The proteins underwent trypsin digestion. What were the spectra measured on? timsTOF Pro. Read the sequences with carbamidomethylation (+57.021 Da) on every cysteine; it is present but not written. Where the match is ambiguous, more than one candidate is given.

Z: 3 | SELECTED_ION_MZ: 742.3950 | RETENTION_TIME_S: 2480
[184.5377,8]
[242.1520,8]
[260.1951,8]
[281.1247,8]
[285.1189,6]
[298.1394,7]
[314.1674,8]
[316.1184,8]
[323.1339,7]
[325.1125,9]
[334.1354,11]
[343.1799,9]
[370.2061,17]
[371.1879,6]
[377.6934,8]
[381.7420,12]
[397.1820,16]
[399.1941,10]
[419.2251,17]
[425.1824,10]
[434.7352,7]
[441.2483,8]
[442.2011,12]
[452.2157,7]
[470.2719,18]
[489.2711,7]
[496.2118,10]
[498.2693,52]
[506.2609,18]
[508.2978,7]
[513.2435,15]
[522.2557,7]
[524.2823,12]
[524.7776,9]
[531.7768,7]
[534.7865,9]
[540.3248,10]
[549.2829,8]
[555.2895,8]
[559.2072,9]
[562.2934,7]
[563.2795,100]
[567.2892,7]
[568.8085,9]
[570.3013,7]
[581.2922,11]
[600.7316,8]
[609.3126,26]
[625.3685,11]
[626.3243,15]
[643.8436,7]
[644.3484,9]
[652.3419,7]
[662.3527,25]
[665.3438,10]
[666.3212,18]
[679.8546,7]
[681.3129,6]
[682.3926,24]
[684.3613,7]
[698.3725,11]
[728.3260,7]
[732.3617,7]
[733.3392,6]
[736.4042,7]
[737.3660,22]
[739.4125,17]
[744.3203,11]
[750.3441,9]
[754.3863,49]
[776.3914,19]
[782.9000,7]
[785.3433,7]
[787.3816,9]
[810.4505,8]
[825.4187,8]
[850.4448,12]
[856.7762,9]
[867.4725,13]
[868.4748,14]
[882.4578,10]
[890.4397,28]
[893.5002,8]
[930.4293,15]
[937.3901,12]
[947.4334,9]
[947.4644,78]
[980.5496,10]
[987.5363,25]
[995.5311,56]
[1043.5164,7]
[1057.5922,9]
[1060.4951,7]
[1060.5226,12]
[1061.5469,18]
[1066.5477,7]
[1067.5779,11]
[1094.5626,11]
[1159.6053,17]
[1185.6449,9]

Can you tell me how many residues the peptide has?
Number of residues: 27.

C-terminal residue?
Lysine [K].

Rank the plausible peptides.
  NAAGGAALGAIAGAVIGNNVGSGSAGK: 99%

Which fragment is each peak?
563.2795 (y7+), 947.4644 (y11+), 995.5311 (b13+), 754.3863 (b10+), 890.4397 (y10+), 662.3527 (y8+), 737.3660 (b10-NH3+), 776.3914 (y9+), 506.2609 (y6+), 666.3212 (b9-NH3+), 1159.6053 (y13+), 419.2251 (y5+), 626.3243 (b8+), 513.2435 (b7+), 930.4293 (y11-NH3+), 868.4748 (b11+ isotope), 867.4725 (b11+), 442.2011 (b6+), 1060.5226 (y12+), 850.4448 (b11-NH3+), 425.1824 (b6-NH3+), 496.2118 (b7-NH3+), 665.3438 (b9-H2O+), 644.3484 (y15++), 242.1520 (ALG internal), 1043.5164 (y12-NH3+), 679.8546 (y16++), 736.4042 (y17++), 1066.5477 (b14+), 522.2557 (y12-NH3++)